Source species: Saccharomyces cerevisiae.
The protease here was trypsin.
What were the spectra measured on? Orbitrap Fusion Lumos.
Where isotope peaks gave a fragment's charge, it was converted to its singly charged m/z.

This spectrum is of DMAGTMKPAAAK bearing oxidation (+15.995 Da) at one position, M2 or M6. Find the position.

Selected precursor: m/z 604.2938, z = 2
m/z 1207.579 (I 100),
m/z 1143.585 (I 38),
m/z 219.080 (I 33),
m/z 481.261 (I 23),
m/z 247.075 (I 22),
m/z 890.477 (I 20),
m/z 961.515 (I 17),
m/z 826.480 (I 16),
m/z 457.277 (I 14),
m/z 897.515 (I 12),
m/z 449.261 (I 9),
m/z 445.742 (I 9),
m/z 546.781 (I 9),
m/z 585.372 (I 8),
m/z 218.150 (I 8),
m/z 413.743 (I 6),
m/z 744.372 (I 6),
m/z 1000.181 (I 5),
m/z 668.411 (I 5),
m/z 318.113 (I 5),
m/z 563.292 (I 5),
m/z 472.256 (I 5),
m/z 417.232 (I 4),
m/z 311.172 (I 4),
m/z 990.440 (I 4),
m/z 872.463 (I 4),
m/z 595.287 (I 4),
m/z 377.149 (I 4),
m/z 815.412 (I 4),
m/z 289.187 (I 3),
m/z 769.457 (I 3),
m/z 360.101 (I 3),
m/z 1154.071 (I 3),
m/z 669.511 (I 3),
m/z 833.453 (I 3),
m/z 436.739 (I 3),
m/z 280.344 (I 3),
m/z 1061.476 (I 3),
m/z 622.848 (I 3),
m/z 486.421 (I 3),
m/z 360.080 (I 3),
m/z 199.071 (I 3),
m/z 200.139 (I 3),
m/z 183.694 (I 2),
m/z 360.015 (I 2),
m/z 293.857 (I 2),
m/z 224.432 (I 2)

Supporting ion data: b2 at 247.075, y10^2+ at 481.261 and y9 at 890.477. Fit: M6, not M2. Site assignment: M6 (DMAGTM(ox)KPAAAK).

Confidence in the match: 99%
Annotated peaks: 218.15 [y2] | 289.19 [y3] | 457.28 [y5] | 585.37 [y6] | 833.45 [y8] | 417.23 [y8^2+] | 890.48 [y9] | 445.74 [y9^2+] | 961.52 [y10] | 481.26 [y10^2+] | 546.78 [y11^2+] | 247.08 [b2] | 318.11 [b3] | 990.44 [b10] | 1061.48 [b11] | 200.14 [y2-H2O] | 668.41 [y7-CH4SO] | 769.46 [y8-CH4SO] | 826.48 [y9-CH4SO] | 872.46 [y9-H2O] | 413.74 [y9-CH4SO^2+] | 436.74 [y9-H2O^2+] | 897.52 [y10-CH4SO] | 449.26 [y10-CH4SO^2+] | 472.26 [y10-H2O^2+] | 219.08 [a2] | 595.29 [parent-H2O^2+] | 1207.58 [parent] | 311.17 [internal PAAA] | 377.15 [internal AGTM(ox)]